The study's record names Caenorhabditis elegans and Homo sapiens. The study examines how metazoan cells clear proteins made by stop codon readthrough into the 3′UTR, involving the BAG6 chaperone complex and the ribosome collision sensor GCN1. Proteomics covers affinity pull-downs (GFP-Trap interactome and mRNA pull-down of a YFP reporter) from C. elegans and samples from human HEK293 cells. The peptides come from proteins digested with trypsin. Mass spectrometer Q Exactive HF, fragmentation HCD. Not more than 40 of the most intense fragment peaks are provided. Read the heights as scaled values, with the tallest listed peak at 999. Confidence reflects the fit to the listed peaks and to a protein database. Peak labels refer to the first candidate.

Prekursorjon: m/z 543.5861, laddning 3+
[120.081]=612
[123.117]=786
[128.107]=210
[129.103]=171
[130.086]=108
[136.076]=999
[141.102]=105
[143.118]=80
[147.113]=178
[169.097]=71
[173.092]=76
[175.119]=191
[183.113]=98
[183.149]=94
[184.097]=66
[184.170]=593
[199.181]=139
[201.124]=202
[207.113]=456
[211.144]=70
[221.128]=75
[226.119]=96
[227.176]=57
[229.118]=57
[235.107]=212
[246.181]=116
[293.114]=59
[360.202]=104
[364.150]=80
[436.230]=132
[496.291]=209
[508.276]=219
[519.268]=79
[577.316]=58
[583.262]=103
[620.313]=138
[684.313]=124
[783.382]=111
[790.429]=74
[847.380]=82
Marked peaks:
mz,ion
175.119,y1
436.230,y3
583.262,y4
684.313,y5
847.380,y6
235.107,b2
364.150,b3
519.268,y4-CH4SO
620.313,y5-CH4SO
783.382,y6-CH4SO
207.113,a2
120.081,imm. F
136.076,imm. Y
Proposed peptide: AYEVATFYTM(ox)FNR (prob. 99%)
Modifications: oxidation on M10
Calculated mass: 1627.7341 Da
Mass error: +1.5 ppm
Explained intensity: 44%
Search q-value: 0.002